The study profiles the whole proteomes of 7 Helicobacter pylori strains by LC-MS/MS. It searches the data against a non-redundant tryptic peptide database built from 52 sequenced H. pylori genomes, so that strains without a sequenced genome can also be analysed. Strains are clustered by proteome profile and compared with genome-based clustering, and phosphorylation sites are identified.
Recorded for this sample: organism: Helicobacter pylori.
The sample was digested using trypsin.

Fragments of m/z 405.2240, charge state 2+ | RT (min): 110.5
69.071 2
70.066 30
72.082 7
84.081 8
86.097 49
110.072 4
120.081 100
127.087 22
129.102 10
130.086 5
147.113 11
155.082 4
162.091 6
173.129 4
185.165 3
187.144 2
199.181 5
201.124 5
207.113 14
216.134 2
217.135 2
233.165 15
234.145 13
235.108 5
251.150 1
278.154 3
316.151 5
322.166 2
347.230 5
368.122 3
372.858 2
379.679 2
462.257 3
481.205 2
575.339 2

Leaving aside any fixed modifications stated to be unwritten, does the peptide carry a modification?
No modifications to list.

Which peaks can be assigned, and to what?
147.113 -> y1 +K | 234.145 -> y2 +S | 347.230 -> y3 +I | 462.257 -> y4 +D | 575.339 -> y5 +L | 235.108 -> b2 +FS | 129.102 -> y1-18 | 130.086 -> y1-17 | 216.134 -> y2-18 | 207.113 -> a2 | 173.129 -> internal SL-28 | 201.124 -> internal SL | 316.151 -> internal SLD | 84.081 -> imm(K-17) | 86.097 -> imm(L/I) | 120.081 -> imm(F)

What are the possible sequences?
FSLDISK - 99%

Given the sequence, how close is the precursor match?
Computed m/z 405.2238, giving +0.5 ppm error.

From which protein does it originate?
UvrABC system protein A (uvrA, P56474, Helicobacter pylori), residues 288 to 294.

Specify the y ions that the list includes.
y1, y2, y3, y4 and y5.